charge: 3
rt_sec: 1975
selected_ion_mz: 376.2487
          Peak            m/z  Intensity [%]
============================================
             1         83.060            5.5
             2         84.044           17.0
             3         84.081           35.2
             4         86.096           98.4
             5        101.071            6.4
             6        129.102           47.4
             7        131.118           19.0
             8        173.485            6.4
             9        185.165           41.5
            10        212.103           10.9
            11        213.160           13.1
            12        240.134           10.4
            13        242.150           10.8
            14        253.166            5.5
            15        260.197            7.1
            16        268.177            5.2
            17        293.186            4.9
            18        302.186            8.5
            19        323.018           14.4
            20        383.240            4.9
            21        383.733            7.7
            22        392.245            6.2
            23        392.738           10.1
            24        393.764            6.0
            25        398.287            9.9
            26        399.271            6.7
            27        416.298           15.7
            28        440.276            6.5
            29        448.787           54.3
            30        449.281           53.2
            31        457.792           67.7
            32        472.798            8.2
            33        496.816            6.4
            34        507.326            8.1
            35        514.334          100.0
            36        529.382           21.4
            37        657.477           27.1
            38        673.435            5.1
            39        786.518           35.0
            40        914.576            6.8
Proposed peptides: {"VLQEKLRKL": "near certain"}
Chemical formula: C51H95N15O13 | Intensity explained: 76% | Protein match: E3 ubiquitin-protein ligase MYLIP (MYLIP, Q8WY64) | Protein's organism: Homo sapiens | Measured neutral mass: 1125.724 Da
Peak labels: y2 (260.197) | y3 (416.298) | y4 (529.382) | y5 (657.477) | y6 (786.518) | y6++ (393.764) | y7 (914.576) | y7++ (457.792) | y8++ (514.334) | b2 (213.160) | y3-H2O (398.287) | y3-NH3 (399.271) | y7-H2O++ (448.787) | y7-NH3++ (449.281) | a2 (185.165) | internal LQ (242.150) | Imm-E-H2O (84.044) | Imm-K-NH3 (84.081) | Imm-L/I (86.096) | Imm-Q (101.071)

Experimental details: Taxonomy: Homo sapiens. The sample: run type: fraction series; strain: SK-N-MC expressing HLA-A*02:01; material: cells; health: Ewing sarcoma; treatment: interferon gamma; dose: 100 IU/mL; time: 24 h; extract: HLA class I peptides (bb7.2 immunoprecipitation); fraction: 6. The workflow contained no protease digestion step. Fragmentation was carried out by HCD, with Orbitrap Fusion as the instrument.